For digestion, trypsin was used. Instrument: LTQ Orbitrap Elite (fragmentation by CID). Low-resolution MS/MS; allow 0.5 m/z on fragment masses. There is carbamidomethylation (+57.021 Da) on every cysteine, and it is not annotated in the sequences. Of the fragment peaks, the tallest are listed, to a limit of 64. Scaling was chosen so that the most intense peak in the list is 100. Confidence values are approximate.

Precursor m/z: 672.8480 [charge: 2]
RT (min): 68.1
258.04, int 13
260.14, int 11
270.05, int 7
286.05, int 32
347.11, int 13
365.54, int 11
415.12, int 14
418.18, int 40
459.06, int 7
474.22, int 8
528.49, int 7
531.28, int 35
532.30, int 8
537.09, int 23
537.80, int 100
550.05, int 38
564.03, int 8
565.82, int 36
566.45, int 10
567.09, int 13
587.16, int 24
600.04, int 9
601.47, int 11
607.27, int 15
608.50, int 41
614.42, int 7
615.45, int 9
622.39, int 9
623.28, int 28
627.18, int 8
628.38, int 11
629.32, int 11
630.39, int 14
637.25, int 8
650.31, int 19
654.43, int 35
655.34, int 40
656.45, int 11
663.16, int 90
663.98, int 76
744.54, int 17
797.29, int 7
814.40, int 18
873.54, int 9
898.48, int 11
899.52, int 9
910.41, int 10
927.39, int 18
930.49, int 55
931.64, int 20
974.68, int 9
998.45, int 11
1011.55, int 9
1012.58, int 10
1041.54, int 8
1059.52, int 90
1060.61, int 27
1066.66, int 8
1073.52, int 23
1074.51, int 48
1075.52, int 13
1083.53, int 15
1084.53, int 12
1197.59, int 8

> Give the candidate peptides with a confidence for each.
VWEGENVIATAR (confident)

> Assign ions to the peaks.
258.04,a2
286.05,b2
347.11,y3
415.12,b3
418.18,y4
531.28,y5
532.30,y5 13C
614.42,y11-18(2+)
623.28,y11(2+)
630.39,y6
744.54,y7
797.29,b7-17
814.40,b7
873.54,y8
910.41,b8-17
927.39,b8
930.49,y9
931.64,y9 13C
998.45,b9
1041.54,y10-18
1059.52,y10
1060.61,y10 13C

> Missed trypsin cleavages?
No.

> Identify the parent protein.
Nucleoside diphosphate kinase (ndk, A0A7V9Z6Q1), residues 74 to 85.

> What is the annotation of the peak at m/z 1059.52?
The ion at m/z 1059.52 is y10, corresponding to the last 10 residues (EGENVIATAR), charge 1+.

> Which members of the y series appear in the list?
y3, y4, y5, y6, y7, y8, y9, y10 and y11.